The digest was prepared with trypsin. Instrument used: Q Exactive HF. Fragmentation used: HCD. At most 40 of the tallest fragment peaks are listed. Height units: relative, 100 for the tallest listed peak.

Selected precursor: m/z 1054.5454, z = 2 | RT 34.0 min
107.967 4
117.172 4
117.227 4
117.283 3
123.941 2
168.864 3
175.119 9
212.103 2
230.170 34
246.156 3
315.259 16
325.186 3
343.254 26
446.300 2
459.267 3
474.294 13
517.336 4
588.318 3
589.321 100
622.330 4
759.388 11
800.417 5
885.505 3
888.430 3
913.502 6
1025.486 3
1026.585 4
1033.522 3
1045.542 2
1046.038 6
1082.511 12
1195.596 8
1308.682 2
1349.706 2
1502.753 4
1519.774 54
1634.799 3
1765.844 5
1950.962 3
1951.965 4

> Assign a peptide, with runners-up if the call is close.
- [TMT6plex]-IMDPNIIGHEHYNVAR, 0.99

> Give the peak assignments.
175.119 [y1], 212.103 [PN internal], 230.170 [whole tag], 246.156 [y2], 315.259 [a1], 325.186 [PNI internal], 343.254 [b1], 446.300 [a2], 459.267 [y4], 474.294 [b2], 589.321 [b3], 622.330 [y5], 759.388 [y6], 800.417 [b5], 885.505 [a6], 888.430 [y7], 913.502 [b6], 1025.486 [y8], 1026.585 [b7], 1045.542 [precursor-H2O^2+], 1046.038 [precursor-NH3^2+], 1082.511 [y9], 1195.596 [y10], 1308.682 [y11], 1349.706 [b10], 1502.753 [y13-NH3], 1519.774 [y13], 1634.799 [y14], 1765.844 [y15]

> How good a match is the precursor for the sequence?
The error is -3.5 ppm, given a calculated m/z of 1054.5491.